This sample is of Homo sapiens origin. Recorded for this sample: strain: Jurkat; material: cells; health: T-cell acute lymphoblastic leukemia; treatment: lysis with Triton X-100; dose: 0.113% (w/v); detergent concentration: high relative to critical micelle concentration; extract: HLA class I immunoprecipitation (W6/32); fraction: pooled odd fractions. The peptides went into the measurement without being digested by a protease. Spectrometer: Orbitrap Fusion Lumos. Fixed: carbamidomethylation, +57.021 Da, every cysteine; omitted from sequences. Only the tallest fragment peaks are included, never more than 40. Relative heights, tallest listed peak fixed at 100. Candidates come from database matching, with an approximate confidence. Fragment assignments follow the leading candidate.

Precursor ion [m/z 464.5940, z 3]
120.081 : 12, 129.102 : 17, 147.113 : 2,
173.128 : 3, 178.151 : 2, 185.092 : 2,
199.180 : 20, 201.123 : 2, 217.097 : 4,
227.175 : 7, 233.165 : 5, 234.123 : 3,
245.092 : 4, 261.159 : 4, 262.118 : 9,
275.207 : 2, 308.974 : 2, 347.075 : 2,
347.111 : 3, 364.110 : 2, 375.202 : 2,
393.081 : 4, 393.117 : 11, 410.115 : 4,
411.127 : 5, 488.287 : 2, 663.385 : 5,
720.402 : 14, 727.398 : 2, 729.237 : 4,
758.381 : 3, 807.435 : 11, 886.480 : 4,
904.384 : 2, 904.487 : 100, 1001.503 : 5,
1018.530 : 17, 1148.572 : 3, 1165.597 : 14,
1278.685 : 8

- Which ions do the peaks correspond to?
  147.113 -> y1, 275.207 -> y2, 663.385 -> y5, 720.402 -> y6, 807.435 -> y7, 904.487 -> y8, 1018.530 -> y9, 1165.597 -> y10, 1278.685 -> y11, 227.175 -> b2, 488.287 -> b4, 129.102 -> y1-H2O, 886.480 -> y8-H2O, 1001.503 -> y9-NH3, 1148.572 -> y10-NH3, 199.180 -> a2, 185.092 -> internal PS, 233.165 -> internal LF-CO, 234.123 -> internal FN-CO, 261.159 -> internal LF, 262.118 -> internal FN, 375.202 -> internal LFN, 120.081 -> immonium F

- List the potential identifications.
  LLFNPSGPYQKK
P(correct): 99%
Next best: n/a